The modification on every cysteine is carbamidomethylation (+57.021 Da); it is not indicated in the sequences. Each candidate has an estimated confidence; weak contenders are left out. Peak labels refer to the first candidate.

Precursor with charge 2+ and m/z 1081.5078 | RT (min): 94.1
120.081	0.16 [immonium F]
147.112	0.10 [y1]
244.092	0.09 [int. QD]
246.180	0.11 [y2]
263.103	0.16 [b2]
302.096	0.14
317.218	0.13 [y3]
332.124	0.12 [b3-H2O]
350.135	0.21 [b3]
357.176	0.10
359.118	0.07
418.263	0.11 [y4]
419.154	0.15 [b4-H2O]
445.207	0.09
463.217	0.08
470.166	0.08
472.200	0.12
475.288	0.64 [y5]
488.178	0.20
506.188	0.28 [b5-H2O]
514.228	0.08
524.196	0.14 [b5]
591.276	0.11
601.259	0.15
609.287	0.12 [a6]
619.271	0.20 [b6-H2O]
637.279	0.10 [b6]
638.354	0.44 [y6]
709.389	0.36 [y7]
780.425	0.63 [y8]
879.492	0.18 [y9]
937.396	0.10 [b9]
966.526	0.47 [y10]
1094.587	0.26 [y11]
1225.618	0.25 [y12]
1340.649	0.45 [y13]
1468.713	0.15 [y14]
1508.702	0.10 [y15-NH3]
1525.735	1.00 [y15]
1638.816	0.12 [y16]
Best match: FDSSSIGQDMQSVAAYGTAVK [0.99]
Modified residues: none
Monoisotopic mass: 2160.9997 Da
Precursor mass error: +0.6 ppm
Matched intensity: 86%
Bonds covered: 18 of 20
Protein match: UPF0145 protein BSQ49_10465 (BSQ49_10465, A0A3Q8CD68)

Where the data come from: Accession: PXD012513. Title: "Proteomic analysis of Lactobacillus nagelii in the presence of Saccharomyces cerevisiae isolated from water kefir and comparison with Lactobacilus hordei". Proteins were digested with trypsin. These are HCD spectra acquired on Q Exactive HF.